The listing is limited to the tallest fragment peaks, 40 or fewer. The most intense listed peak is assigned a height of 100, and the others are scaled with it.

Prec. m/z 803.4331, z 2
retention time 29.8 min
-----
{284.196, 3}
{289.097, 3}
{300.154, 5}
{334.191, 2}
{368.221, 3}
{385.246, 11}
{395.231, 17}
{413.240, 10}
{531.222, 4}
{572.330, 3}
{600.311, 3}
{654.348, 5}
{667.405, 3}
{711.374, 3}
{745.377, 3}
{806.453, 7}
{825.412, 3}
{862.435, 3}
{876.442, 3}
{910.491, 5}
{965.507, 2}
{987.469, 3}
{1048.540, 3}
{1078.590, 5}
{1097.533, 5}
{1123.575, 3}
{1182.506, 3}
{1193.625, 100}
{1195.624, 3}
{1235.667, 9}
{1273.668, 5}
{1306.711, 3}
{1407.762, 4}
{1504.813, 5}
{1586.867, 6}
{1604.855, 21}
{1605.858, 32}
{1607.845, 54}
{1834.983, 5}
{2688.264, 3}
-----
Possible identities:
* TPTLPGETLTYVWK - 90%
Mods: none | Cleavages seen: 6 of 13 | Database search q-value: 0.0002 | Protein's organism: Homo sapiens
Fragment matches: 1193.63 is y10, 1306.71 is y11, 1407.76 is y12, 1504.81 is y13, 300.15 is b3, 413.24 is b4, 910.49 is b9, 1273.67 is b12, 395.23 is b4-H2O, 385.25 is a4, 1605.86 is p

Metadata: Origin (species): Homo sapiens. Peptides were produced with trypsin as the protease. For these measurements the instrument was maXis.